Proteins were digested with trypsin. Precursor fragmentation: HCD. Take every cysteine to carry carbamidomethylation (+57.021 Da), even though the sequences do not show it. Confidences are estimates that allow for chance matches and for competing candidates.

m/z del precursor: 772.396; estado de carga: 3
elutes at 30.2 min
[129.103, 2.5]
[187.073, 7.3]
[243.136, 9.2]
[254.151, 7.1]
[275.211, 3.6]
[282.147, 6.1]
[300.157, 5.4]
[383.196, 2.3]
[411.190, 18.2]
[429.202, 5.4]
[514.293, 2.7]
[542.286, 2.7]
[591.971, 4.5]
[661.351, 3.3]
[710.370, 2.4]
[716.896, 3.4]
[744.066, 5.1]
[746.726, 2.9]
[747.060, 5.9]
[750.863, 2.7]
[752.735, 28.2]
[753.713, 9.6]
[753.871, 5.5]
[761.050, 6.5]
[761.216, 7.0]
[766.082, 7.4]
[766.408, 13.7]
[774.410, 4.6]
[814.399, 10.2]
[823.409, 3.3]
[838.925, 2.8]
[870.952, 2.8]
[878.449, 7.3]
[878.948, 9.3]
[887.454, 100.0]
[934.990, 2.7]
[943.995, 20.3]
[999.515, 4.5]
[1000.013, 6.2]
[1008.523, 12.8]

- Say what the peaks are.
  y2 +KK	275.211
y5 +QEE	661.351
y11^2+	716.896
y12^2+ +D	774.410
y13^2+ +E	838.925
y14^2+ +P	887.454
y15^2+ +L	943.995
y16^2+ +E	1008.523
b2 +EG	187.073
b3 +L	300.157
b4 +E	429.202
b5 +L	542.286
y1-H2O	129.103
y14-H2O^2+	878.449
y14-NH3^2+	878.948
y15-H2O^2+	934.990
y16-H2O^2+	999.515
y16-NH3^2+	1000.013
b3-H2O	282.147
b4-H2O	411.190
a5	514.293
int LE	243.136

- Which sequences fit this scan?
  EGLELPEDEEEKKKQEEKK
Chance of being right: 99%

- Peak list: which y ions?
  y2, y5, y11, y12, y13, y14, y15 and y16.

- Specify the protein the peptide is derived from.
  Putative heat shock protein HSP 90-alpha A5 (HSP90AA5P, Q58FG0), residues 232 to 250; it is shared, with other genes numbering 1.

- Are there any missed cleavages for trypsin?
  After K12, K13, K14 and K18; 4 in total.

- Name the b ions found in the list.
  b2, b3, b4 and b5.